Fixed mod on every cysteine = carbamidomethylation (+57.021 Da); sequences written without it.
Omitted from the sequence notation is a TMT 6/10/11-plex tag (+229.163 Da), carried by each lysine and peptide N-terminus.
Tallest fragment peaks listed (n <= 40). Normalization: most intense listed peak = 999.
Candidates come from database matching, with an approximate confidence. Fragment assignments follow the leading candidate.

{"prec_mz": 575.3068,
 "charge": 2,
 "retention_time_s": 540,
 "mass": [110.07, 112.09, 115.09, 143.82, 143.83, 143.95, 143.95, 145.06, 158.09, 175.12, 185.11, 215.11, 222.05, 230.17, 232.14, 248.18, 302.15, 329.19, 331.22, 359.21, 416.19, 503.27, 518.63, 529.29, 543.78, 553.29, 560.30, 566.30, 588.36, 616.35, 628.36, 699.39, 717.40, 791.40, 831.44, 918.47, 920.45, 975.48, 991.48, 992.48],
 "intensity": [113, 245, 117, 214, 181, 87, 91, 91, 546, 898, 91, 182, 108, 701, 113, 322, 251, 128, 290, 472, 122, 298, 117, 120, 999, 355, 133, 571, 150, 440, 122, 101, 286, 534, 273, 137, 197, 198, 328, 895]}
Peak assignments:
  175.12 y(1) +R
  232.14 y(2) +G
  791.40 y(8)
  359.21 b(1) +E
  503.27 b(3) +GS
  616.35 b(4) +I
  717.40 b(5) +T
  831.44 b(6) +N
  918.47 b(7) +S
  975.48 b(8) +G
  158.09 y(1)-NH3
  215.11 y(2)-NH3
  302.15 y(3)-NH3
  416.19 y(4)-NH3
  699.39 b(5)-H2O
  331.22 a(1)
  588.36 a(4)
  566.30 precursor-H2O^2+
  145.06 int. GS
  112.09 immonium R-NH3
  230.17 whole tag
Peptide call: EGSITNSGR
P(correct): 99%
Elemental formula: C43[13C]4H81N14[15N]O18 | Theoretical neutral mass: 1148.5989 Da | Matched intensity: 59% | Bonds covered: 7 of 8 | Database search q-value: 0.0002 | Organism: Oceanidesulfovibrio marinus | Order not shown by the fragments: G2-S3

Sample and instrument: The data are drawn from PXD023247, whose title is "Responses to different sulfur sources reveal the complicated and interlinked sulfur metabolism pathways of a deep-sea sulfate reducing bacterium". Organism(s): Oceanidesulfovibrio marinus. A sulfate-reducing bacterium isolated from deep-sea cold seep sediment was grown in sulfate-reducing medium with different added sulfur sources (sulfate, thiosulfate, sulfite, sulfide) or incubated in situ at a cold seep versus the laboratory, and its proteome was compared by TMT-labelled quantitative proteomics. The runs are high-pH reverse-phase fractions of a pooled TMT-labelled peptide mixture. Conditions of this sample: run type: fraction series; strain: CS1; material: cells. The digestion used trypsin. Spectra were acquired by HCD fragmentation; the instrument was Q Exactive Plus.